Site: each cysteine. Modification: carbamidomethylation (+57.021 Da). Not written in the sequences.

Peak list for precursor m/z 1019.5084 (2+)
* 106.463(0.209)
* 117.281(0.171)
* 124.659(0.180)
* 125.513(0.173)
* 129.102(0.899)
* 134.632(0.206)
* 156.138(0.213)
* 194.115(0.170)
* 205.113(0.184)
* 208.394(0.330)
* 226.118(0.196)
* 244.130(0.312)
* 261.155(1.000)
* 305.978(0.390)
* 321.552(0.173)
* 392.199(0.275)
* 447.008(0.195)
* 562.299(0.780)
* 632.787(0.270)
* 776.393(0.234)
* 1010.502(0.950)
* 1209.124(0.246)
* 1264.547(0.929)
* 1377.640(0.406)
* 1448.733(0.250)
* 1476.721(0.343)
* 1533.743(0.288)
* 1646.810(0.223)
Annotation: no assignments
Leading candidate: none found

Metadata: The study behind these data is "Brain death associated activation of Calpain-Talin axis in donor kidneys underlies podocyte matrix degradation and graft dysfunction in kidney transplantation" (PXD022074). The sample was obtained from Homo sapiens. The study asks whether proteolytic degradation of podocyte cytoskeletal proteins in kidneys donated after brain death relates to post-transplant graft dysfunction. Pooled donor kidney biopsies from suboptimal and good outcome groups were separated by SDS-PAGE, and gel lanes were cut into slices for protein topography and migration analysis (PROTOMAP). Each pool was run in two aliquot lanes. Experimental condition: run type: fraction series; material: kidney cortex biopsy, pooled; fraction: gel slice 17. Proteins were proteolysed with trypsin. The instrument used was Q Exactive HF.